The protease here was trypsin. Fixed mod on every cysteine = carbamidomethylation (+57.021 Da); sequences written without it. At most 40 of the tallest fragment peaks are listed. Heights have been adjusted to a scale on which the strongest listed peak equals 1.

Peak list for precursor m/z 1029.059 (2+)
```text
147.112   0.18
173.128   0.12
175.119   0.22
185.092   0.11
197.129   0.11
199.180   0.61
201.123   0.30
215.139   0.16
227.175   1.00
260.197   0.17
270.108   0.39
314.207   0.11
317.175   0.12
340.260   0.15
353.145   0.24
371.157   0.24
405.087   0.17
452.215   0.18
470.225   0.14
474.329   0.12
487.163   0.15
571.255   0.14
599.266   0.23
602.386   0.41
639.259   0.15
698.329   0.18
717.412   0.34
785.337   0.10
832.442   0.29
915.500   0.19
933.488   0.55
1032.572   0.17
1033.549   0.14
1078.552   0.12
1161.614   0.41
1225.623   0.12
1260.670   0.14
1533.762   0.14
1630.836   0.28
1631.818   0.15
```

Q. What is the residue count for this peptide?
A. Its length is 20 residues.

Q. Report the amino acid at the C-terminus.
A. Lysine, i.e. K.

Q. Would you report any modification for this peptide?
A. Yes. Modification entry: deamidation on N13.

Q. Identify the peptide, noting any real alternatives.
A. ILLSPGDTVEVTN(+0.98)DGATILK
Estimated probability: 0.99
Other contenders: none close

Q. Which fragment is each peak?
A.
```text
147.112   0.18 [y1]
173.128   0.12 [internal-LS-CO]
175.119   0.22 [n/a]
185.092   0.11 [internal-SP]
197.129   0.11 [internal-TI-H2O]
199.180   0.61 [a2]
201.123   0.30 [internal-LS]
215.139   0.16 [internal-TI]
227.175   1.00 [b2]
260.197   0.17 [y2]
270.108   0.39 [internal-PGD]
314.207   0.11 [internal-LLS]
317.175   0.12 [n/a]
340.260   0.15 [b3]
353.145   0.24 [n/a]
371.157   0.24 [internal-PGDT]
405.087   0.17 [n/a]
452.215   0.18 [n/a]
470.225   0.14 [internal-PGDTV]
474.329   0.12 [y4]
487.163   0.15 [n/a]
571.255   0.14 [n/a]
599.266   0.23 [internal-PGDTVE]
602.386   0.41 [y6]
639.259   0.15 [n/a]
698.329   0.18 [n/a]
717.412   0.34 [y7]
785.337   0.10 [n/a]
832.442   0.29 [y8]
915.500   0.19 [n/a]
933.488   0.55 [y9]
1032.572   0.17 [y10]
1033.549   0.14 [n/a]
1078.552   0.12 [n/a]
1161.614   0.41 [y11]
1225.623   0.12 [n/a]
1260.670   0.14 [y12]
1533.762   0.14 [y15]
1630.836   0.28 [y16]
1631.818   0.15 [n/a]
```

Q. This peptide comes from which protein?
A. T-complex protein 1 subunit beta (G4VQK1), residues 4 to 23.

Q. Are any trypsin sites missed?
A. The peptide contains none.

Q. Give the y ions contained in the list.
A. y1, y2, y4, y6, y7, y8, y9, y10, y11, y12, y15 and y16.